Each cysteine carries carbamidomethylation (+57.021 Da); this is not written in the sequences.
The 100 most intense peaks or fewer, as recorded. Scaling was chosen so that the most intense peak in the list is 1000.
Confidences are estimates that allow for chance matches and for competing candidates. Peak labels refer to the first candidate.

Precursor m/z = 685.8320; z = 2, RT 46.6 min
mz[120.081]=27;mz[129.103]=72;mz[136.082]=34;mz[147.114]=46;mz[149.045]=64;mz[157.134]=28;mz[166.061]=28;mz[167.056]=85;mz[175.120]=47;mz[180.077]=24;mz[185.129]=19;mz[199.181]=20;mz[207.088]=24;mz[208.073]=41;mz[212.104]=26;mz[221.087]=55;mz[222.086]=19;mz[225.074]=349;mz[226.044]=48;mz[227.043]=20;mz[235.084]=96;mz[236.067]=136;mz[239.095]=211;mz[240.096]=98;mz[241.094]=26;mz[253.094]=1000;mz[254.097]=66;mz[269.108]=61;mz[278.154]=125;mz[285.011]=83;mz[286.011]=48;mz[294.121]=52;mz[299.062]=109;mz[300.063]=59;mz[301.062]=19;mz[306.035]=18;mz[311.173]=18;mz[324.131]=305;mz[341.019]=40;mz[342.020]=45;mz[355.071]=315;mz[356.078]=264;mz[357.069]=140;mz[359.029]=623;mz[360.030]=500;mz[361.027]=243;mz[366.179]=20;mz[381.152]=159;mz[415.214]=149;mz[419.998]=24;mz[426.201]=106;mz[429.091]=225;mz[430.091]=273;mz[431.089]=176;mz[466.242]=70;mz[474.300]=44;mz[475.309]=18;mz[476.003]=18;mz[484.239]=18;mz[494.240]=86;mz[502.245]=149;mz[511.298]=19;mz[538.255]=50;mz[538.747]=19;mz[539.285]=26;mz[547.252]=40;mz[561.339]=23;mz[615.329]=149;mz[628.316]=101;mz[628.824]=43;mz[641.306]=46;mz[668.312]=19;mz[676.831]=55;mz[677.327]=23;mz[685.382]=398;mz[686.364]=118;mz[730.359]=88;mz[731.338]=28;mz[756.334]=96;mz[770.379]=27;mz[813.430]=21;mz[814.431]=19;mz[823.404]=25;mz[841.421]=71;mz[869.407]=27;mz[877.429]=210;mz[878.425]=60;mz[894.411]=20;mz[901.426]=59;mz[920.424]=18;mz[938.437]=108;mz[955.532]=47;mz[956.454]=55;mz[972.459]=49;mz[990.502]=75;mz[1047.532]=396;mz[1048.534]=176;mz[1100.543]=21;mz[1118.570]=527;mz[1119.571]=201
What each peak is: 147.114 -> y1, 278.154 -> y2, 415.214 -> y3, 502.245 -> y4, 615.329 -> y5, 730.359 -> y6, 877.429 -> y7, 990.502 -> y8, 1047.532 -> y9, 1118.570 -> y10, 628.316 -> y11^2, 253.094 -> b2, 324.131 -> b3, 381.152 -> b4, 494.240 -> b5, 641.306 -> b6, 756.334 -> b7, 869.407 -> b8, 956.454 -> b9, 547.252 -> b10^2, 129.103 -> y1-18, 484.239 -> y4-18, 235.084 -> b2-18, 426.201 -> b8-18^2, 938.437 -> b9-18, 538.255 -> b10-18^2, 466.242 -> a5, 841.421 -> a8, 676.831 -> p-18^2, 269.108 -> internal HM, 120.081 -> imm. F, 254.097 -> b2 isotope, 677.327 -> p-18^2 isotope, 878.425 -> y7 isotope, 1048.534 -> y9 isotope, 1119.571 -> y10 isotope
Likeliest peptide: DHAGLFDISHMK
Match confidence: confident, 99%
Alternatives: none
Modified residues: none | Chemical formula: C60H91N17O18S | Monoisotopic mass: 1369.6449 Da | Backbone bonds with an ion: 11 of 11 | Protein match: aminomethyltransferase (gcvT, Q578L1) | Species: Brucella abortus | Measured neutral mass: 1369.649 Da | Order not shown by the fragments: none

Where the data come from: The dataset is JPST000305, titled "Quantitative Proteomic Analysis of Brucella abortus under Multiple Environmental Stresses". The sample derives from Brucella abortus. Sample details: strain: 104-M; material: cells. Enzymatic digestion was performed using trypsin. Mass spectrometer used: Q Exactive.